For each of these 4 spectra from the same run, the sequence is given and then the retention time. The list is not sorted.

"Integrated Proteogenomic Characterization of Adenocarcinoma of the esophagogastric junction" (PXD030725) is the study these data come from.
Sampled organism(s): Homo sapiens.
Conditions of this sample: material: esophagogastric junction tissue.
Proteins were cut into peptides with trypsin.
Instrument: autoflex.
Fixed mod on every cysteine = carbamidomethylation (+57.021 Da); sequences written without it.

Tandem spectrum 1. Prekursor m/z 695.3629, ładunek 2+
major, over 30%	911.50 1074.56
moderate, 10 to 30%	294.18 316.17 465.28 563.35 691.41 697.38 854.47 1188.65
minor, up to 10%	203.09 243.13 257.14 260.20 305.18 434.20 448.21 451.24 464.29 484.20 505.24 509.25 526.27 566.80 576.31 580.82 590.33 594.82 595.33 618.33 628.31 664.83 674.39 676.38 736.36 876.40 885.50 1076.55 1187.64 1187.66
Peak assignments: y2 +FK (294.18) | y4 +GL (464.29) | y5 +V (563.35) | y6 +Q (691.41) | y7 +Y (854.47) | y8 +G (911.50) | y9 +Y (1074.56) | y10 +L (1187.64) | b2 +AM (203.09) | b3 +L (316.17) | y6-17 (674.39) | internal-GYQV (448.21)
Proposed sequence: AMLYGYQVGLFK
Conf.: secure
Retention time: 68.0 min

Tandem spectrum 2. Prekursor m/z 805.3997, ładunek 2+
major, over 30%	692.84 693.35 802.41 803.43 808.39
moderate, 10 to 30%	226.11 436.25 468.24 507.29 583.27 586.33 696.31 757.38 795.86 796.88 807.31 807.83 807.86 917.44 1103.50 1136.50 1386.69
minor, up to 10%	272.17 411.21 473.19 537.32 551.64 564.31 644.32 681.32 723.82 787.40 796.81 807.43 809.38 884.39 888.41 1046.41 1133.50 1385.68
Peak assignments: y7 (802.41) | y8 +D (917.44) | y10 +GE (1103.50) | y12^2+ +LA (644.32) | y13^2+ +P (692.84) | b2 +PQ (226.11) | b4 +PL (436.25) | b5 +A (507.29) | b6 +G (564.31) | b7 +E (693.35) | b8 +D (808.39) | b9-17 (888.41) | precursor-17^2+ (796.88) | internal-PLAGE (468.24) | internal-PLAGED (583.27)
Proposed sequence: PQPLAGEDPPAYQAR
Conf.: secure
Retention time: 28.7 min

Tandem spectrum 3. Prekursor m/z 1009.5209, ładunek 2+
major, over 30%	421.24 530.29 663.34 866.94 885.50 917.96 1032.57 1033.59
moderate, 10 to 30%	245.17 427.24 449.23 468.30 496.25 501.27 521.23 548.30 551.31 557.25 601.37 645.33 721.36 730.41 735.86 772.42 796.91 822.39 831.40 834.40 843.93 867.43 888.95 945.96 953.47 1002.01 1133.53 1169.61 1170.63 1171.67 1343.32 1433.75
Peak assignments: y5 (530.29) | y7 +LE (772.42) | y8 +L (885.50) | y9 +F (1032.57) | y10 +H (1169.61) | y12^2+ +DW (735.86) | y14^2+ +YV (866.94) | b4 (449.23) | b5 +V (548.30) | b6 +D (663.34) | b9 +WHF (1133.53) | b6-18 (645.33) | b7-18 (831.40)
Proposed sequence: LATYVDWHFLLESQAPK
Conf.: secure
Retention time: 75.5 min

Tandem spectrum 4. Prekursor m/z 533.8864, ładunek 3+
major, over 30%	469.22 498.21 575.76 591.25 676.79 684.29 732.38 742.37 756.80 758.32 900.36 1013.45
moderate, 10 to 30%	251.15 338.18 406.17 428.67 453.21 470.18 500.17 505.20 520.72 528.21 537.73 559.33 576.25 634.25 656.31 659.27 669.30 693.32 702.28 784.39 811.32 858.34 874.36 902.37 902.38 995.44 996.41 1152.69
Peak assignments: y3 +YCR (498.21) | y4 +W (684.29) | y6 +SE (900.36) | y7 +L (1013.45) | y8^2+ +H (575.76) | y10^2+ +AM (676.79) | y11^2+ +C (756.80) | y7-18 (995.44) | y7-17 (996.41) | precursor-17^3+ (528.21) | internal-HLS (338.18) | internal-MHLS (469.22) | internal-CAMH (500.17)
Proposed sequence: SCAMHLSEWYCR
Conf.: secure
Retention time: 37.9 min